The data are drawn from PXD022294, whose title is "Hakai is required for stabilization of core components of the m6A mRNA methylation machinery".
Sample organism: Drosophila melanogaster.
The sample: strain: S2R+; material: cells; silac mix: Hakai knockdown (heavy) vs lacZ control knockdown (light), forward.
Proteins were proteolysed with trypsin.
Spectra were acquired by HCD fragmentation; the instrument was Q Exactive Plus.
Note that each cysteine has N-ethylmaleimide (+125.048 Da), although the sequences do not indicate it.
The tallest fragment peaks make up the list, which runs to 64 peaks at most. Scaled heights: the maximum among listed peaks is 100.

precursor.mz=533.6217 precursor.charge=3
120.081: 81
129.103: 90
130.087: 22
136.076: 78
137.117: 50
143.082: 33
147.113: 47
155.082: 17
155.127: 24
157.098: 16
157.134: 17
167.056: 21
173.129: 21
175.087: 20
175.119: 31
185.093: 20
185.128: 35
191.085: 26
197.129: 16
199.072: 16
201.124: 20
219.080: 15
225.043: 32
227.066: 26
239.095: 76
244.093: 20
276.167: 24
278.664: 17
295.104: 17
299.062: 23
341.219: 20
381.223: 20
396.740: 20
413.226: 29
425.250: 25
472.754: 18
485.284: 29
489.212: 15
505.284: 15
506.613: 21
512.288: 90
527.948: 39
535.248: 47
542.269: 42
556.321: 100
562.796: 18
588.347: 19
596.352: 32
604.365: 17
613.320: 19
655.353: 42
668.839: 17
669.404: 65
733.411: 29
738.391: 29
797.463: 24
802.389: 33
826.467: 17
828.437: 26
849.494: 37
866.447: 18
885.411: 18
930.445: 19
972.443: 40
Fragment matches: 175.119 -> y1 | 276.167 -> y2 | 413.226 -> y3 | 542.269 -> y4 | 655.353 -> y5 | 802.389 -> y6 | 930.445 -> y7 | 485.284 -> b4 | 556.321 -> b5 | 278.664 -> b5^2+ | 669.404 -> b6 | 797.463 -> b7 | 472.754 -> b8^2+ | 738.391 -> y6-CH4SO | 866.447 -> y7-CH4SO | 512.288 -> p-CH4SO^3+ | 527.948 -> p-NH3^3+
Proposed peptide: RISQALQM(ox)LEHTR, firm
PTMs: oxidation on M8; Error: +4.6 ppm; Backbone bonds with an ion: 9 of 12; Protein match: Alpha-(1,6)-fucosyltransferase (FucT6, Q9VYV5); Location: 55-67; Species: Drosophila melanogaster; Order not shown by the fragments: R1-Q4